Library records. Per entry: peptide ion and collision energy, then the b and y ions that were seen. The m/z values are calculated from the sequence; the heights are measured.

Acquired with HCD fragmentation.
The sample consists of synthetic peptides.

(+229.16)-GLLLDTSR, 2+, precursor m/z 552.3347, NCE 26
175.119 <120> [y_1] 262.151 <20> [y_2] 287.192 <30> [b_1] 363.199 <989> [y_3] 400.276 <50> [b_2] 478.226 <20> [y_4] 513.360 <80> [b_3] 591.310 <40> [y_5]
626.444 <90> [b_4] 704.394 <50> [y_6] 741.471 <999> [b_5] 817.478 <20> [y_7] 842.518 <80> [b_6] 929.551 <90> [b_7]

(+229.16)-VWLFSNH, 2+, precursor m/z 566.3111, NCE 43
156.077 <999> [y_1] 270.120 <80> [y_2] 329.239 <729> [b_1] 357.152 <70> [y_3] 515.318 <789> [b_2] 628.402 <639> [b_3] 775.470 <220> [b_4] 862.502 <70> [b_5]

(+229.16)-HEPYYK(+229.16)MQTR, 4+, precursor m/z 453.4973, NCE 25
175.119 <80> [y_1] 184.118 <70> [b_1²⁺] 248.639 <280> [b_2²⁺] 268.136 <20> [y_4²⁺] 276.167 <60> [y_2] 297.166 <360> [b_3²⁺] 352.534 <10> [y_6³⁺] 367.229 <589> [b_1]
378.698 <140> [b_4²⁺] 404.225 <80> [y_3] 426.241 <150> [b_6³⁺] 439.239 <999> [y_8³⁺] 446.765 <460> [y_5²⁺] 460.229 <50> [b_5²⁺] 469.921 <20> [b_7³⁺] 482.253 <20> [y_9³⁺]
496.272 <599> [b_2] 528.297 <989> [y_6²⁺] 535.266 <130> [y_4] 546.290 <40> [b_9³⁺] 593.324 <40> [b_3] 609.829 <410> [y_7²⁺] 638.858 <20> [b_6²⁺] 658.355 <799> [y_8²⁺]
756.388 <60> [b_4]

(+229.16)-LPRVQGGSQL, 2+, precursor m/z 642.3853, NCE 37
132.102 <90> [y_1] 260.160 <90> [y_2] 343.254 <999> [b_1] 347.193 <40> [y_3] 412.271 <120> [b_5²⁺] 440.307 <20> [b_2] 440.782 <50> [b_6²⁺] 461.235 <20> [y_5]
469.293 <80> [b_7²⁺] 512.809 <270> [b_8²⁺] 576.838 <649> [b_9²⁺] 589.294 <40> [y_6] 596.408 <70> [b_3] 688.362 <20> [y_7] 695.477 <30> [b_4] 823.535 <40> [b_5]
844.464 <30> [y_8] 880.557 <20> [b_6] 937.578 <70> [b_7] 941.516 <979> [y_9] 1024.610 <80> [b_8] 1152.669 <30> [b_9]

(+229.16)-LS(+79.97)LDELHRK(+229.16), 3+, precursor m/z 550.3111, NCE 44
266.692 <70> [y_2²⁺] 335.222 <130> [y_3²⁺] 343.254 <360> [b_1] 376.276 <879> [y_1] 391.764 <460> [y_4²⁺] 456.285 <999> [y_5²⁺] 513.798 <60> [y_6²⁺] 532.377 <30> [y_2]
570.340 <100> [y_7²⁺] 669.436 <40> [y_3] 1026.589 <40> [y_6]

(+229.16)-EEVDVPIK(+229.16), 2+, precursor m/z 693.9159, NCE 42
359.213 <190> [b_1] 376.276 <360> [y_1] 488.255 <290> [b_2] 489.360 <40> [y_2] 586.413 <679> [y_3] 587.324 <80> [b_3] 685.481 <200> [y_4] 702.351 <999> [b_4]
800.508 <50> [y_5] 801.419 <220> [b_5] 898.472 <40> [b_6] 899.576 <20> [y_6] 1011.556 <20> [b_7] 1028.619 <20> [y_7]

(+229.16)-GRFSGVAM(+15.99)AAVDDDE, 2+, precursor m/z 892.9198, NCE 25
263.087 <50> [y_2] 287.192 <10> [b_1] 378.114 <20> [y_3] 443.293 <30> [b_2] 452.764 <20> [b_7²⁺] 493.141 <60> [y_4] 526.281 <60> [b_8²⁺] 561.800 <100> [b_9²⁺]
590.361 <20> [b_3] 592.210 <50> [y_5] 597.319 <270> [b_10²⁺] 646.853 <460> [b_11²⁺] 663.247 <50> [y_6] 677.393 <30> [b_4] 704.366 <929> [b_12²⁺] 734.284 <30> [y_7]
761.880 <929> [b_13²⁺] 819.393 <999> [b_14²⁺] 833.483 <80> [b_6] 881.319 <20> [y_8] 904.520 <50> [b_7] 952.356 <30> [y_9] 1051.556 <30> [b_8] 1122.593 <30> [b_9]
1193.630 <40> [b_10] 1292.698 <20> [b_11]

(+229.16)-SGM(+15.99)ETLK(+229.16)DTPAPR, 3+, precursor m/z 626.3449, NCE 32
440.262 <71> [y_4] 541.309 <999> [y_5] 614.367 <143> [y_9²⁺] 668.863 <999> [b_8²⁺] 719.387 <71> [b_9²⁺] 803.432 <143> [b_11²⁺]